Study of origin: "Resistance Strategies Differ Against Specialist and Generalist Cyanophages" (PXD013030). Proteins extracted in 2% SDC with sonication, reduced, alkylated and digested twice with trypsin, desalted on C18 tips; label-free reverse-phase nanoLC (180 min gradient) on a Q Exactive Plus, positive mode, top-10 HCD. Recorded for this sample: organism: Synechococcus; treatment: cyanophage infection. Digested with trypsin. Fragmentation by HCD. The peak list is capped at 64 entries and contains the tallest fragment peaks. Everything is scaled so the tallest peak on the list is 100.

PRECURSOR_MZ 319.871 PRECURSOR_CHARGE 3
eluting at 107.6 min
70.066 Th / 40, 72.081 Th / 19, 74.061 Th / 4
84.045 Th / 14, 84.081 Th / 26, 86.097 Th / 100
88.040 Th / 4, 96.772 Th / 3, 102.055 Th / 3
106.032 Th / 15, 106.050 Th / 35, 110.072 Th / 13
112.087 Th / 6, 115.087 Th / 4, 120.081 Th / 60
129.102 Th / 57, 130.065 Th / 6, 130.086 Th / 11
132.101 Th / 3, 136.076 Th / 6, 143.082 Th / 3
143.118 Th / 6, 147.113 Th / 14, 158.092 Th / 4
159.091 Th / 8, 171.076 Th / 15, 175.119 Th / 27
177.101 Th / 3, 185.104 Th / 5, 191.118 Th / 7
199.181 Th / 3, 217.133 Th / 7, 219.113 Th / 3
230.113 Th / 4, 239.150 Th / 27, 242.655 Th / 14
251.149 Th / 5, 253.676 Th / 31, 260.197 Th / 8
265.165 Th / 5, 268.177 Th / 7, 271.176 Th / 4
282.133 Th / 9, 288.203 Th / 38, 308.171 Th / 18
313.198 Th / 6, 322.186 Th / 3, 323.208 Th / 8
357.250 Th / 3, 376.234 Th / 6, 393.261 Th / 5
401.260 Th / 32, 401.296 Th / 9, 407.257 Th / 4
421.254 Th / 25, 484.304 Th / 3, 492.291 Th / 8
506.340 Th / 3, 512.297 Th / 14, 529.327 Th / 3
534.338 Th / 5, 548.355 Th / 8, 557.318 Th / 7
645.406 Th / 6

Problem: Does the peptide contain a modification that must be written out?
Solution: No, none.

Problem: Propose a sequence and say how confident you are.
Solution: RVGPFILR 0.99

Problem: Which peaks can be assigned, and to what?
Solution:
* 175.119 = y(1)
* 288.203 = y(2)
* 548.355 = y(4)
* 645.406 = y(5)
* 323.208 = y(5)^2
* 313.198 = b(3)
* 557.318 = b(5)
* 158.092 = y(1)-17
* 271.176 = y(2)-17
* 239.150 = b(2)-17
* 120.081 = b(2)-17^2
* 529.327 = a(5)
* 70.066 = imm P
* 72.081 = imm V
* 86.097 = imm L/I
* 112.087 = imm R-17

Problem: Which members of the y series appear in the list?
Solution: y1, y2, y4 and y5.